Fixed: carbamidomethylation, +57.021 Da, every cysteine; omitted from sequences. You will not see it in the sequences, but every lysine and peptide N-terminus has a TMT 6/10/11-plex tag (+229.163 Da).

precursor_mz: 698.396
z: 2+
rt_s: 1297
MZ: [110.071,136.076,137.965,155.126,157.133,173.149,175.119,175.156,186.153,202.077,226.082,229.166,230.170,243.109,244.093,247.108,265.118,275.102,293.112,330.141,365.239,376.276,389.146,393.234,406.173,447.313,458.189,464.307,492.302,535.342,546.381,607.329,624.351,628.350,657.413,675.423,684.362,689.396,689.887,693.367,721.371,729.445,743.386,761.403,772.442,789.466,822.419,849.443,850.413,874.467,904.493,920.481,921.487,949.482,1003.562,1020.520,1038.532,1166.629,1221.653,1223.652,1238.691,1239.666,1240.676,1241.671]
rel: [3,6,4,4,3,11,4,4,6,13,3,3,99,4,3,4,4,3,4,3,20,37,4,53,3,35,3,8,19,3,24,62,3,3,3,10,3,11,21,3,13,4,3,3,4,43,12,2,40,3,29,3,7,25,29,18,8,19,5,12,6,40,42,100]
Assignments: 230.17 intact tag, 607.33 b3, 393.23 b1, 789.47 y5, 850.41 b5, 376.28 y1, 447.31 y2, 904.49 y6, 1003.56 y7, 949.48 b6, 546.38 y3, 689.89 parent-NH3^2+, 365.24 a1, 492.30 b2, 1020.52 b7, 721.37 b4, 822.42 a5, 689.40 parent-H2O^2+, 675.42 y4, 464.31 a2, 921.49 a6, 136.08 immonium Y, 772.44 y5-NH3, 458.19 int VDNE, 226.08 int NE-H2O, 657.41 y4-H2O, 244.09 int NE
Shortlist:
- YVDNEVAK, 99%
Theoretical neutral mass: 1394.7811 Da
Protein: Alpha-2-macroglobulin domain-containing protein (EU348_02905, A0A411DIF3)
Protein positions: 1591-1598
Observed mass: 1394.777 Da
Peptide ends: one end was not made by the enzyme

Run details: The biological source of the sample is Chryseobacterium sp. P567. Sample details: strain: WX1; material: cells; time: 24 h; medium: doxycycline degradation medium. Enzyme used for proteolysis: trypsin. Note that the data were acquired on Orbitrap Exploris 480 with HCD fragmentation.